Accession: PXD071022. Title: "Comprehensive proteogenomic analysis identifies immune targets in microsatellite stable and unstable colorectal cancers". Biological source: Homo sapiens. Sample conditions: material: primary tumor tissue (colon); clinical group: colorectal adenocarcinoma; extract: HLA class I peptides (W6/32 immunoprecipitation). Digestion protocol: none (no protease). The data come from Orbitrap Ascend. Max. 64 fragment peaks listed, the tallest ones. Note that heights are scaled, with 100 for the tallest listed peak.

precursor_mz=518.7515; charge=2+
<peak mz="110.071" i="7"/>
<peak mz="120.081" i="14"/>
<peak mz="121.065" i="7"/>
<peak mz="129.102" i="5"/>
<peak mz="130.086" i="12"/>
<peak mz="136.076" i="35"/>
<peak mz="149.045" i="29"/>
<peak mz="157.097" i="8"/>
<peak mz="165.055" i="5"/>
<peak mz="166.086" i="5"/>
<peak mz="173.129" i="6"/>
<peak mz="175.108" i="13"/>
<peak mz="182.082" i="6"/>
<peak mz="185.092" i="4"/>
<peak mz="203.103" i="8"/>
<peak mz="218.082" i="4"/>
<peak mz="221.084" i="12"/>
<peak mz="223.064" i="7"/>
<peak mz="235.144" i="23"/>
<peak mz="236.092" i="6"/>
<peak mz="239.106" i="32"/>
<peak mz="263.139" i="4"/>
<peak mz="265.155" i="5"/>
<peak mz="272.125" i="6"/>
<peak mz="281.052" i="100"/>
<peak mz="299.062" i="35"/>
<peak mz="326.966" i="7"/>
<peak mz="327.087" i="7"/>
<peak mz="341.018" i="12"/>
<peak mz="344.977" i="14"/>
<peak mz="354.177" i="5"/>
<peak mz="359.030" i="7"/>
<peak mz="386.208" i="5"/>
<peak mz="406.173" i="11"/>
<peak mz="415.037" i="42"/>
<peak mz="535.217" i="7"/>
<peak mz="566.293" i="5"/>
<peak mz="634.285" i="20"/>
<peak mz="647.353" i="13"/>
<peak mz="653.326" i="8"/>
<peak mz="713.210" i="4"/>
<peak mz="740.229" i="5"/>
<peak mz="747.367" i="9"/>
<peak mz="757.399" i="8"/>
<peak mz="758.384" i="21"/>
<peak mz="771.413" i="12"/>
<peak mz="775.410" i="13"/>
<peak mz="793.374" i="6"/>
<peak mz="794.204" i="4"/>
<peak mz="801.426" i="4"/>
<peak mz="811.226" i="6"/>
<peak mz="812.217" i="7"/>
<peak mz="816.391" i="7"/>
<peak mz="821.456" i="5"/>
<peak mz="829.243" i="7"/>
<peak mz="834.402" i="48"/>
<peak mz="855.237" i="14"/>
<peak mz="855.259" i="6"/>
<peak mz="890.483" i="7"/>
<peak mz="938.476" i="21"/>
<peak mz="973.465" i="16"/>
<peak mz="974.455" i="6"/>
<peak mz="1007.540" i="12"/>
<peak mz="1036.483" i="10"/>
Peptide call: TTSIVEHSY
Estimated probability: 0.99
Formula: C45H69N11O17
Mass error: +1.1 ppm
Backbone bonds with an ion: 6 of 8
Protein: Apolipoprotein L3 (APOL3, O95236)
Protein's organism: Homo sapiens
Neutral mass: 1035.488 Da
Residues whose order the peaks leave open: H7-S8
Peak annotations:
immonium H 110.071
immonium Y 136.076
a2 175.108
y1 182.082
b2-H2O 185.092
b2 203.103
b3-H2O 272.125
y3 406.173
y4 535.217
y5 634.285
y6 747.367
y7-H2O 816.391
y7 834.402
Probable second peptide in the scan: VYQKPGQAF/2 at m/z 519.28, with y1 166.086, b2 263.139, y6 647.353, y7 775.410, b7 801.426, y8 938.476